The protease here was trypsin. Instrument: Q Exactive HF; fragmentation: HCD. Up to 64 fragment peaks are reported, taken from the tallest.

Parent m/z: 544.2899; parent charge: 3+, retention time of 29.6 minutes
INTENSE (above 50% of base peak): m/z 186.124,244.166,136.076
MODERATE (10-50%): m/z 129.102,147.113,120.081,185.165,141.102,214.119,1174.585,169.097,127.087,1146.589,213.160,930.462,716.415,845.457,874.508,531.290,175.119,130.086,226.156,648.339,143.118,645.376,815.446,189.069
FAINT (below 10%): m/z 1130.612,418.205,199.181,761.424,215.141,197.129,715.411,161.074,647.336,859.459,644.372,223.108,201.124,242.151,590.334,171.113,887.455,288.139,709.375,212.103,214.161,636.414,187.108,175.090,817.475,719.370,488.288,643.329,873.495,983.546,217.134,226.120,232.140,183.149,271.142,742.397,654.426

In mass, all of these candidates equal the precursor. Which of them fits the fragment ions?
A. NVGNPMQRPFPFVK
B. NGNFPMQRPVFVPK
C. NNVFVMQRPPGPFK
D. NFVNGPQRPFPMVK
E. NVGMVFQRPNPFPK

NVGMVFQRPNPFPK, labeled E. For the b and y ions, the match counts are 5 for A, 2 for B, 1 for C, 2 for D and 8 for E.

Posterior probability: 99%
Fragment annotation: 120.08 is F immonium, 129.10 is y1-H2O, 130.09 is y1-NH3, 147.11 is y1, 186.12 is a2, 214.12 is b2, 226.16 is y2-H2O, 244.17 is y2, 271.14 is b3, 288.14 is int(VGM), 488.29 is y4, 709.38 is y12++, 983.55 is y8, 1130.61 is y9